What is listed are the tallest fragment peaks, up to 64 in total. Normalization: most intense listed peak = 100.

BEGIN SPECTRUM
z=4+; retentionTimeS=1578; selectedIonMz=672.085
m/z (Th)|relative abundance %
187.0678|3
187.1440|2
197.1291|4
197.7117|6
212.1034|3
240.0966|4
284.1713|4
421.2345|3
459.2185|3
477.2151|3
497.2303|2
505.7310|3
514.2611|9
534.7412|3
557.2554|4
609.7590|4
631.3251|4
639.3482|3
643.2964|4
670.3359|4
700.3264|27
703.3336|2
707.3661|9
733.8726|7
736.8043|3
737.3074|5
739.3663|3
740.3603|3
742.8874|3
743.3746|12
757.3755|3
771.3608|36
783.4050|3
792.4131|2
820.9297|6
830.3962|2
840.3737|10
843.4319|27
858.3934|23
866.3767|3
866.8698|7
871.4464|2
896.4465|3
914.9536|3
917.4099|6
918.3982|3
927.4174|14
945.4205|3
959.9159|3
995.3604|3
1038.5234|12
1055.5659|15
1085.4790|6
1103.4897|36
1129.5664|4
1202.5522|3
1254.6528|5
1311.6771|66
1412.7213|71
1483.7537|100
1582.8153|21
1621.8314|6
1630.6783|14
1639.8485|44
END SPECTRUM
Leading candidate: RLEDEGASSTGVATGAQPVVEGENRR
Estimated confidence: 0.99
Source protein: DSC E3 ubiquitin ligase complex subunit 2 (SMACR_08437, A0A8S8ZX99)
Protein's organism: Sordaria macrospora
Precursor neutral mass: 2684.311 Da
Peak identities:
m/z 1483.75: y14
m/z 1412.72: y13
m/z 1311.68: y12
m/z 1639.85: y16
m/z 771.36: b7
m/z 1103.49: b11
m/z 700.33: b6
m/z 858.39: b8
m/z 1582.82: y15
m/z 1055.57: y9
m/z 927.42: b9-H2O
m/z 1038.52: y9-NH3
m/z 840.37: b8-H2O
m/z 514.26: b4
m/z 733.87: y14-NH3^2
m/z 1621.83: y16-H2O
m/z 1085.48: b11-H2O
m/z 1254.65: y11
m/z 643.30: b5
m/z 197.13: internal PV
m/z 631.33: y5
m/z 1202.55: b12
m/z 945.42: b9
m/z 783.41: y15-NH3^2
m/z 497.23: b4-NH3
m/z 830.40: a8

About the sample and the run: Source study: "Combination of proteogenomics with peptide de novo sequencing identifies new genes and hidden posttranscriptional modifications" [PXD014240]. Species: Sordaria macrospora. Recorded for this sample: strain: R19027 (wild type); genotype: wild type; genome: PRJNA391581; material: mycelium; time: 7 days; medium: BMM liquid medium; method: trypsin digestion, pH 8. Proteins were proteolysed with trypsin.